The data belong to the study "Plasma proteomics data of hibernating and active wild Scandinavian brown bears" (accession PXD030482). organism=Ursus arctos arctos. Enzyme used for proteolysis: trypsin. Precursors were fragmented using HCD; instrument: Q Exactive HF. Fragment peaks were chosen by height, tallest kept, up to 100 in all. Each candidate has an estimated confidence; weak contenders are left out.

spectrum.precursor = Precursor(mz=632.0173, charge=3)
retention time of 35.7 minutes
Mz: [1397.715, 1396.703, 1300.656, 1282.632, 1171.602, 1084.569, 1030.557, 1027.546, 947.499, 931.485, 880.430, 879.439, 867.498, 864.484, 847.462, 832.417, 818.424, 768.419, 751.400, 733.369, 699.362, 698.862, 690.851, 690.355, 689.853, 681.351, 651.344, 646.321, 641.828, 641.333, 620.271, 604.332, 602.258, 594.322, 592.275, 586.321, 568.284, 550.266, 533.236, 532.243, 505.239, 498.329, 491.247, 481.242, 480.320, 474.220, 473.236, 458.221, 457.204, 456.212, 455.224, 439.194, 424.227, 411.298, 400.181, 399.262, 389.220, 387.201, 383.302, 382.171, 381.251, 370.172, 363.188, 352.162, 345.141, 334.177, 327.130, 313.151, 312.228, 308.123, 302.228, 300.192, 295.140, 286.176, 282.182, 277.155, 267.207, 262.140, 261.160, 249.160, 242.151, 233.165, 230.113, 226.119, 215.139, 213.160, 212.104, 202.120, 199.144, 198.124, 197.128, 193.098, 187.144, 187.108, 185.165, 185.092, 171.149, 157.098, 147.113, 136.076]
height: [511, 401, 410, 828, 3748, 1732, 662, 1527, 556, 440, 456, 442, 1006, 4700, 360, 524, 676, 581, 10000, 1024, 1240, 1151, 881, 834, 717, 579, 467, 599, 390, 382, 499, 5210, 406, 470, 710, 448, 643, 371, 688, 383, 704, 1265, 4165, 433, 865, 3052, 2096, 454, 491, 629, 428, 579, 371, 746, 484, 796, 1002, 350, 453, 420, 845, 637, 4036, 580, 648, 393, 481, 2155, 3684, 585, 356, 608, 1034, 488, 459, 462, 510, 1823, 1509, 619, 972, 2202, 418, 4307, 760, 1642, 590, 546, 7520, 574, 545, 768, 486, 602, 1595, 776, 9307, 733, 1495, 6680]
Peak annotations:
* 751.400 = y(6)
* 171.149 = a(2)
* 199.144 = b(2)
* 136.076 = immonium Y
* 604.332 = y(5)
* 864.484 = y(7)
* 226.119 = internal-PQ
* 491.247 = y(4)
* 363.188 = y(3)
* 1171.602 = y(10)
* 312.228 = b(3)
* 474.220 = y(4)-NH3
* 233.165 = internal-LF-CO
* 313.151 = internal-SPQ
* 473.236 = y(4)-H2O
* 262.140 = y(2)
* 1084.569 = y(9)
* 213.160 = internal-VL
* 185.165 = internal-VL-CO
* 1027.546 = y(8)
* 261.160 = internal-LF
* 147.113 = y(1)
* 498.329 = b(5)
* 699.362 = y(12)^2 13C
* 698.862 = y(12)^2
* 295.140 = internal-SPQ-H2O
* 733.369 = y(13)-H2O^2
* 867.498 = b(9)
* 389.220 = internal-FIQ
* 242.151 = internal-IQ
* 690.851 = y(12)-H2O^2 13C2
* 480.320 = b(5)-H2O
* 690.355 = y(12)-H2O^2 13C
* 1282.632 = y(11)-NH3
* 399.262 = internal-VLVS
* 185.092 = internal-SP
* 411.298 = b(4)
* 157.098 = internal-SP-CO
* 689.853 = y(12)-H2O^2
* 533.236 = internal-PQSGY
* 1030.557 = b(10)
* 345.141 = internal-QTD
* 370.172 = internal-PQSG
* 249.160 = internal-YL-CO
* 300.192 = internal-LVS
* 187.108 = internal-VS
* 646.321 = internal-PQSGYL
* 212.104 = internal-QT-H2O
* 308.123 = internal-SGY
* 198.124 = internal-PQ-CO
* 202.120 = internal-QT-CO
* 1397.715 = y(12) 13C
* 400.181 = internal-SPQS
* 327.130 = internal-QTD-H2O
* 277.155 = internal-YL
* 282.182 = internal-LVS-H2O
* 383.302 = a(4)
* 586.321 = y(5)-H2O
* 481.242 = internal-GYLF
* 230.113 = internal-QT
* 1396.703 = y(12)
* 334.177 = internal-GYL
* 641.333 = y(11)-H2O^2
* 424.227 = internal-YLF
* 847.462 = y(7)-NH3
Proposed peptide: VVLVSPQSGYLFIQTDK 99%
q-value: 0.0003; Neutral mass: 1893.030 Da